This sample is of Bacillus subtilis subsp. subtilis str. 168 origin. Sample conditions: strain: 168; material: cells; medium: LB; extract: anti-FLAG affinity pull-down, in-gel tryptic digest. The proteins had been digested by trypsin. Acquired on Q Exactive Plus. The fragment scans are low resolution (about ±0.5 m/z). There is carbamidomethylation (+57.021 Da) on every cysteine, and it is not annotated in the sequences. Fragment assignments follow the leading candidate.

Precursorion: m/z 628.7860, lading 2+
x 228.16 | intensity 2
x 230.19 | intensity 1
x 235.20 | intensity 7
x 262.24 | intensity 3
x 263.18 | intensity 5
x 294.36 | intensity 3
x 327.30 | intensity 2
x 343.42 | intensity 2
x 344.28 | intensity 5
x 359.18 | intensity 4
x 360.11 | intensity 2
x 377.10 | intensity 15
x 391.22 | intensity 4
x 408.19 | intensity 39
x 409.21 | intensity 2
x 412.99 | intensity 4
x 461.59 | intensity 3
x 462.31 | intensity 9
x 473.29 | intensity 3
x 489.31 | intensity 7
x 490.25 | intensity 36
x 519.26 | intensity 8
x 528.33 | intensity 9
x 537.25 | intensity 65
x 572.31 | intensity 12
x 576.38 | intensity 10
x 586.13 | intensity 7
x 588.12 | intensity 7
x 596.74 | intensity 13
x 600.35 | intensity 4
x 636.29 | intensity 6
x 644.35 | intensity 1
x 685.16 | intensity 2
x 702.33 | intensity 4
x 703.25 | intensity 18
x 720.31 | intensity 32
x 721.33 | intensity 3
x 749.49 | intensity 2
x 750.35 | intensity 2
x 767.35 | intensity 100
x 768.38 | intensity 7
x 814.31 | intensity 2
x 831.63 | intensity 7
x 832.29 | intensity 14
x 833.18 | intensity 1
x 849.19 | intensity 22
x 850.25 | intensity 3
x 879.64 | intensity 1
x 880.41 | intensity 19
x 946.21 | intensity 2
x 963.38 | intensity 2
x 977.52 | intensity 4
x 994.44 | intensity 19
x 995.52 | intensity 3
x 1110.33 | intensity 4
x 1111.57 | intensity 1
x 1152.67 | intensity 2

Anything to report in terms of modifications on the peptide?
Yes. The peptide carries the following: oxidation on M9.

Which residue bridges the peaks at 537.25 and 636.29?
Observed difference: 99.04. Matching residue: valine (V). Residue mass: 99.07.

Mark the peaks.
y3: 408.19
y4: 537.25
y5: 636.29
y6: 767.35
y7: 880.41
y8: 994.44
b2: 263.18
b3: 377.10
b4: 490.25
b6: 720.31
b7: 849.19
b8: 963.38
b9: 1110.33
y3-NH3: 391.22
y4-H2O: 519.26
y8-NH3: 977.52
b3-H2O: 359.18
b4-NH3: 473.29
b6-H2O: 702.33
b6-NH3: 703.25
b7-NH3: 832.29
a2: 235.20
a4: 462.31
y3 isotope: 409.21
b6 isotope: 721.33
y6 isotope: 768.38
b7-NH3 isotope: 833.18
b7 isotope: 850.25
y8 isotope: 995.52

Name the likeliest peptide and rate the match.
DFNLMVENM[+15.9949]K [near certain]

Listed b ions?
b2, b3, b4, b6, b7, b8 and b9.